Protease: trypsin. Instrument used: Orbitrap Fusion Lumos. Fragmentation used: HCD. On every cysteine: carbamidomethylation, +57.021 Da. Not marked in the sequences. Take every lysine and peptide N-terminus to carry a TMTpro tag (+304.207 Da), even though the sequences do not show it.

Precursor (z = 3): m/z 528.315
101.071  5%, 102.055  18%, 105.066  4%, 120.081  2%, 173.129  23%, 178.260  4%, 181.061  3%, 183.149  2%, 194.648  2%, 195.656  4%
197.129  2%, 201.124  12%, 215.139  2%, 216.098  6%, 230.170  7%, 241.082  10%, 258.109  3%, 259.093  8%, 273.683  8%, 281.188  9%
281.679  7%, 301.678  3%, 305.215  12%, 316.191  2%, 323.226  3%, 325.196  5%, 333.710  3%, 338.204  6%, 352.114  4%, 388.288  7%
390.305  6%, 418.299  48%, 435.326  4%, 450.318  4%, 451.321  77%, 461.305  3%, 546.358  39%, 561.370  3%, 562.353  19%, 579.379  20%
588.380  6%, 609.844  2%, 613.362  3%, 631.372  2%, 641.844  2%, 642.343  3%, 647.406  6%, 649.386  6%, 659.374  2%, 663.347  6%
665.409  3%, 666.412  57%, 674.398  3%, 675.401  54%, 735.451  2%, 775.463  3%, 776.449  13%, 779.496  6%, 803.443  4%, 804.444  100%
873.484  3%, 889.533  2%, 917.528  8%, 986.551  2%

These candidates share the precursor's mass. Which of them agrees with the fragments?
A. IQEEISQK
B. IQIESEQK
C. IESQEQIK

Answer: A, IQEEISQK.

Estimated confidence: 0.99
Peak annotations:
imm. Q: 101.071
imm. E: 102.055
IS-CO internal: 173.129
IS internal: 201.124
SQ internal: 216.098
EE-H2O internal: 241.082
QE internal: 258.109
EE internal: 259.093
y2-NH3++: 281.679
intact tag: 305.215
y3-NH3++: 325.196
y3++: 333.710
a1+: 390.305
b1+: 418.299
y1+: 451.321
b2+: 546.358
y2-H2O+: 561.370
y2-NH3+: 562.353
y2+: 579.379
a3+: 647.406
y3-NH3+: 649.386
y3+: 666.412
b3+: 675.401
a4+: 776.449
y4+: 779.496
b4+: 804.444
a5+: 889.533
b5+: 917.528
b6-H2O+: 986.551